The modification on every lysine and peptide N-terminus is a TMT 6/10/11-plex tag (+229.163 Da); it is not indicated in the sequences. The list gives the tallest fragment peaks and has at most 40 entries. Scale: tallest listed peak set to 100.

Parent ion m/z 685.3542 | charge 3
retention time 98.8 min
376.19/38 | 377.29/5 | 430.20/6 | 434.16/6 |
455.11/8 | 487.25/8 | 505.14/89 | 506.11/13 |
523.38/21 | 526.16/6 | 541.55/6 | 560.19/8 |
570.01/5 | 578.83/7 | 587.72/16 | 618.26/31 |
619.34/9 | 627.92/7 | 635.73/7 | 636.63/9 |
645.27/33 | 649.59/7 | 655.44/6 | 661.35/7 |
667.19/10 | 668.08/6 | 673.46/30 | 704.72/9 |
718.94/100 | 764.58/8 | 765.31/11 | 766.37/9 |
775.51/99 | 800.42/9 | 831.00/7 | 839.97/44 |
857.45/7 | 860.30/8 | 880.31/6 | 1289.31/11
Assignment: IDSWENAEDFLEK
Estimated confidence: very high, 99%
Other possibilities: none in contention
Precursor mass error: -0.1 ppm; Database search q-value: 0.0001; Order not shown by the fragments: I1-E5, N6-A7
Annotated peaks: b(10)++ = 718.94 | b(11)++ = 775.51 | y(2) or y(6)++ = 505.14 | b(12)++ = 839.97 | y(1) = 376.19 | b(9)++ = 645.27 | y(3) = 618.26 | b(7)++ = 523.38 | b(8)++ = 587.72 | b(9) = 1289.31 | y(4) = 765.31 | b(9)-H2O++ or b(9)-NH3++ = 636.63 | y(3) isotope = 619.34 | b(5) = 860.30 | y(2)-H2O = 487.25 | b(8)-H2O++ = 578.83 | b(12)-H2O++ = 831.00 | y(5) = 880.31 | a(2) = 430.20 | y(1) isotope = 377.29

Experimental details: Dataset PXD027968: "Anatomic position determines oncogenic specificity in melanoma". The biological source of the sample is Homo sapiens. Recorded for this sample: strain: WM3918; material: melanoma cells; genotype: CRKL overexpression; extract: anti-V5 immunoprecipitation; multiplexed groups: V5-tagged CRKL bait (6 replicates) and untagged CRKL control (5 replicates). Protease used: trypsin. Precursors were fragmented using CID; instrument: Orbitrap Fusion Lumos. Fragment masses are of low resolution, good to about 0.5 m/z.